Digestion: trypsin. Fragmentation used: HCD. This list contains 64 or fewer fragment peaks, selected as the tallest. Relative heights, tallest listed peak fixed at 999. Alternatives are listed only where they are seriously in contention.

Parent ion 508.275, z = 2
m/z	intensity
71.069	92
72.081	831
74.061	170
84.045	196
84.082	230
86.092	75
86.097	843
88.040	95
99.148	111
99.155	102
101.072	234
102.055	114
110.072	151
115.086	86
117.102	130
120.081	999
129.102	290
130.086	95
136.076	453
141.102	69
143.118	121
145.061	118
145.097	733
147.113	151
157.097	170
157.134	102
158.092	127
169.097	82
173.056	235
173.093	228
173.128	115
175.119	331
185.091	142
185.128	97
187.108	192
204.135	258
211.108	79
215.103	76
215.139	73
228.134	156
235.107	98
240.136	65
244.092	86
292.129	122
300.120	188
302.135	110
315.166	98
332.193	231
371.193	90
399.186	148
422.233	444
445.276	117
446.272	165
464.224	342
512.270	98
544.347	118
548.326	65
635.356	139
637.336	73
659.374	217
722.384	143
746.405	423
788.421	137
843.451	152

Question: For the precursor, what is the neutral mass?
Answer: Multiplying (m/z − 1.00728) by 2 gives a neutral mass of 1014.535 Da.

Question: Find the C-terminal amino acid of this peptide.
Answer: Residue: lysine (K).

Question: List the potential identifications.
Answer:
#1 TAPSDVLQGK - 0.99

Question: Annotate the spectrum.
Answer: V immonium (72.081), a1 (74.061), Q-17 immonium (84.045), K-17 immonium (84.082), L/I immonium (86.097), D immonium (88.040), Q immonium (101.072), y1-18 (129.102), y1-17 (130.086), internal-AP-28 (141.102), a2 (145.097), y1 (147.113), internal-PS-28 (157.097), internal-AP (169.097), b2 (173.093), internal-PS (185.091), y2-17 (187.108), y2 (204.135), internal-DV (215.103), internal-PSD (300.120), internal-SDV (302.135), y3-17 (315.166), y3 (332.193), internal-PSDV (399.186), y8(2+) (422.233), y4 (445.276), internal-PSDVL (512.270), y5 (544.347), y6 (659.374), y7 (746.405), y8 (843.451)

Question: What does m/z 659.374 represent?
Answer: m/z 659.374 is labelled y6, which refers to the last 6 residues (DVLQGK), charge 1+.

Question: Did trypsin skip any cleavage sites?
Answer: Zero missed sites.